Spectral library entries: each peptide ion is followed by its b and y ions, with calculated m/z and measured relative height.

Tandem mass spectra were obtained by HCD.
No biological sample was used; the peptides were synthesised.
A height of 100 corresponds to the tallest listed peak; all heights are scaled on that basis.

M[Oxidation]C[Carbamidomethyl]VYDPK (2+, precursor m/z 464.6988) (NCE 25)
147.113	4	y1
244.166	100	y2
308.073	21	b2
359.193	2	y3
407.142	27	b3
522.256	8	y4
570.205	4	b4
621.324	7	y5
685.232	33	b5
781.355	4	y6

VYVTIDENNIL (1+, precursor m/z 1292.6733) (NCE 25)
263.139	6	b2
362.207	6	b3
463.255	15	b4
576.339	14	b5
691.366	14	b6
717.341	8	y6
820.409	13	b7
830.425	5	y7
931.473	8	y8
934.452	14	b8
1048.495	61	b9
1161.579	100	b10

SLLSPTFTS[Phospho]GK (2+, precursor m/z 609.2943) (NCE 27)
147.113	4	y1
201.123	100	b2
204.134	2	y2
314.207	32	b3
371.133	2	y3
401.239	24	b4
409.178	31	y7^2
452.694	7	y8^2
472.180	4	y4
509.236	3	y9^2
619.249	4	y5
720.296	11	y6
746.408	4	b7
817.349	81	y7
904.381	69	y8
1017.465	52	y9

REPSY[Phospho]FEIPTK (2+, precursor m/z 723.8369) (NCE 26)
147.113	11	y1
248.160	4	y2
286.151	25	b2
345.213	100	y3
458.297	20	y4
495.192	3	b7^2
587.340	2	y5
713.265	2	b5
860.334	3	b6
989.376	36	b7
1102.460	99	b8
1161.523	18	y9
1300.561	3	b10

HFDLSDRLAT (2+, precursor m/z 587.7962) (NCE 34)
120.066	55	y1
191.103	5	y2
285.135	94	b2
400.162	16	b3
436.206	7	b7^2
460.288	22	y4
492.749	6	b8^2
513.246	6	b4
528.267	15	b9^2
575.315	6	y5
662.347	21	y6
775.431	52	y7
890.458	100	y8
1037.526	95	y9

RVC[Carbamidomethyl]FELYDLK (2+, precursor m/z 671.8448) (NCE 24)
147.113	31	y1
260.197	100	y2
375.224	9	y3
403.205	1	b6^2
416.207	1	b3
484.737	2	b7^2
538.287	5	y4
542.250	4	b8^2
563.276	2	b4
651.371	7	y5
692.318	13	b5
805.403	13	b6
968.466	9	b7
1083.493	86	b8
1196.577	22	b9